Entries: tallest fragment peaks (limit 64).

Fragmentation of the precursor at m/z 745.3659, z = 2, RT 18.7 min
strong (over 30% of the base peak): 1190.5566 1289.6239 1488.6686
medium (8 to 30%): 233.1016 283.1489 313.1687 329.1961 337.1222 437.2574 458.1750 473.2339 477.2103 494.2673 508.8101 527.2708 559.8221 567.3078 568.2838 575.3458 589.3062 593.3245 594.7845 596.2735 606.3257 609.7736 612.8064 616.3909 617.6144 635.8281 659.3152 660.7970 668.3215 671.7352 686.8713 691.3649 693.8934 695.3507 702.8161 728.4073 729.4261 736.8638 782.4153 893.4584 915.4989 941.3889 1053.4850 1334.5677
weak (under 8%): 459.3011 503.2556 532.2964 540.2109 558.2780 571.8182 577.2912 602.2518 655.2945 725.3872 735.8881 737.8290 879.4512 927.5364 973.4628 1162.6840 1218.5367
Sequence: TVVHC(cam)GGSVYTPGR - 0.90
PTMs: carbamidomethylation on C5; Matched intensity: 24%; Bond coverage: 5 of 13; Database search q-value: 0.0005
Fragment matches:
  329.1961 y3
  437.2574 b4
  736.8638 precursor-NH3++
  893.4584 y9
  1053.4850 y10
  1190.5566 y11
  1289.6239 y12

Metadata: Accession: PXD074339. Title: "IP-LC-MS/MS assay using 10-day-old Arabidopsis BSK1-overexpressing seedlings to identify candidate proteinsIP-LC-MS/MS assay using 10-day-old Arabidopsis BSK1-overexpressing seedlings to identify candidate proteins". Species of origin: Arabidopsis thaliana. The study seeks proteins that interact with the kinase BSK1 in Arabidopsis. Sample conditions: material: seedlings; time: 10 days; extract: anti-GFP immunoprecipitation. The digesting enzyme was trypsin. MS/MS on timsTOF Pro, fragmentation by CID.